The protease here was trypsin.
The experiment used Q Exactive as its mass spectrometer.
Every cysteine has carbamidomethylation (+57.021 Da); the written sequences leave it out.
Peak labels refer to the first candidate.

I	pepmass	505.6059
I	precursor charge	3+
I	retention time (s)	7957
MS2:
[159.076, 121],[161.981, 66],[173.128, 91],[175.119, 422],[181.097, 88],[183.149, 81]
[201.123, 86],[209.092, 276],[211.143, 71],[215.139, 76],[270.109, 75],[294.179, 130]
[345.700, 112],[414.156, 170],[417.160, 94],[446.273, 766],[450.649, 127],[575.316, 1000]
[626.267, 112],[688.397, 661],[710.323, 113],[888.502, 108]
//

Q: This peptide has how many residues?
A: 14 amino acid residues.

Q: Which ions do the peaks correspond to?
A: y1 175.12, y4 446.27, y5 575.32, y6 688.40, y8 888.50, b2 159.08, b4 417.16, b3-H2O 270.11, b7-H2O 710.32, TV-CO internal 173.13, PL-CO internal 183.15, TV internal 201.12, PL internal 211.14, LT internal 215.14

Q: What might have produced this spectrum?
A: TGEEPLTVLESAIR, 0.99

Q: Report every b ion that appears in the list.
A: b2 and b4.

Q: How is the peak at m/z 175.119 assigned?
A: The peak at m/z 175.119 is y1: the last residue (R), charge 1+.

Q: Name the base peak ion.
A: m/z 575.316, ion y5, the last 5 residues (ESAIR), charge 1+.

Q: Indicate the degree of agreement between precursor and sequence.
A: m/z (calc) = 505.6069; error = -1.9 ppm.